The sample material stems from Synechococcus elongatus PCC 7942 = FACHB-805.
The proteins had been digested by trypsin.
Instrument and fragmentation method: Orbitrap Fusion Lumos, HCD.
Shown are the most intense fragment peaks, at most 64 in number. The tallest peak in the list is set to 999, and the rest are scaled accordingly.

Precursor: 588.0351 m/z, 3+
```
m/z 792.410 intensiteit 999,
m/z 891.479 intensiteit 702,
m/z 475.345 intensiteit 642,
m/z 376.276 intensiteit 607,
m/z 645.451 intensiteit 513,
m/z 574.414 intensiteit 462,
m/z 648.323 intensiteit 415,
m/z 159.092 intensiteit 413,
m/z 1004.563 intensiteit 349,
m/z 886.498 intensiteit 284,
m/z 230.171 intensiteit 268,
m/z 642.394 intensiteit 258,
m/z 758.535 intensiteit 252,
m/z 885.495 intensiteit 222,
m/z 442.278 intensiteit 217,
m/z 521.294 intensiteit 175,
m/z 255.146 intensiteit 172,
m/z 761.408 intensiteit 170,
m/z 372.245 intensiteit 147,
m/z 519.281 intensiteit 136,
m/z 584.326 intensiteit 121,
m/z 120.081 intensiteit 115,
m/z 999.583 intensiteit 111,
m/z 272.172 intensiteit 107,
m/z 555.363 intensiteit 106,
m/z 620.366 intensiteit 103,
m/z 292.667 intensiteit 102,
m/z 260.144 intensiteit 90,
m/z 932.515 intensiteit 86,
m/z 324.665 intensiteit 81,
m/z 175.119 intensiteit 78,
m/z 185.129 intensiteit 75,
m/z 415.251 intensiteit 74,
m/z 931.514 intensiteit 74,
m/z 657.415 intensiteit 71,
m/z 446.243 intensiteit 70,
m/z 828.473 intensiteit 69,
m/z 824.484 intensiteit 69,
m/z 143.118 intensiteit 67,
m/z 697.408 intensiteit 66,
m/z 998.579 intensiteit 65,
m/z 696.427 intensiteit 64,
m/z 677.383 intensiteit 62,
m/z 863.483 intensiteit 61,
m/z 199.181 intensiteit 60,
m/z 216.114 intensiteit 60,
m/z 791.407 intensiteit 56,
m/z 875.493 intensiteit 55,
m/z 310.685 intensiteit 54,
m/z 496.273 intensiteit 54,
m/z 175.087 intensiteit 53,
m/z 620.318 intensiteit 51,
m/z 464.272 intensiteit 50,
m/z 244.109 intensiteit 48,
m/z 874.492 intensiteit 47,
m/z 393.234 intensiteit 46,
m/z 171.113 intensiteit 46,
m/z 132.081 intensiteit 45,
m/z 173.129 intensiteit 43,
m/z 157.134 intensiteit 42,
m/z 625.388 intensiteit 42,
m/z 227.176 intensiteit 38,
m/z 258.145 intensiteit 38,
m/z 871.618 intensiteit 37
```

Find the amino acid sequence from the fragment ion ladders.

With a charge of 3+, the precursor at m/z 588.0351 amounts to 1761.083 Da as a neutral molecule.

y series, read from the C-terminus, starting from water plus a proton (19.018):
y1 376.276: +357.258 = K(+229.16)
y2 475.345: +99.069 = V
y3 574.414: +99.069 = V
y4 645.451: +71.037 = A
y5 758.535: +113.084 = L/I
y6 871.618: +113.083 = L/I
Gap between the last y ion and the whole peptide (MH+): 890.47 = unidentified residues

Take a proton (1.007) as the start and read the b series from the N-terminus:
b1 393.234: +392.227 = Y with the terminal +229.16
b2 464.272: +71.038 = A
b3 521.294: +57.022 = G
b4 620.366: +99.072 = V
b5 677.383: +57.017 = G
b6 792.410: +115.027 = D
b7 891.479: +99.069 = V
b8 1004.563: +113.084 = L/I

So the match is [+229.1629]-YAGVGDVIIAVVK[+229.1629], and its mass works out to 1761.081 Da. The mass differences alone cannot distinguish L from I.

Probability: 0.99
Matched peaks: 143.12 int(AV-CO), 157.13 int(IA-CO), 171.11 int(AV), 185.13 int(IA), 199.18 int(II-CO), 227.18 int(II), 230.17 tag ion, 376.28 y1, 393.23 b1, 464.27 b2, 475.35 y2, 521.29 b3, 574.41 y3, 620.37 b4, 645.45 y4, 677.38 b5, 758.54 y5, 792.41 b6, 863.48 a7, 871.62 y6, 891.48 b7, 1004.56 b8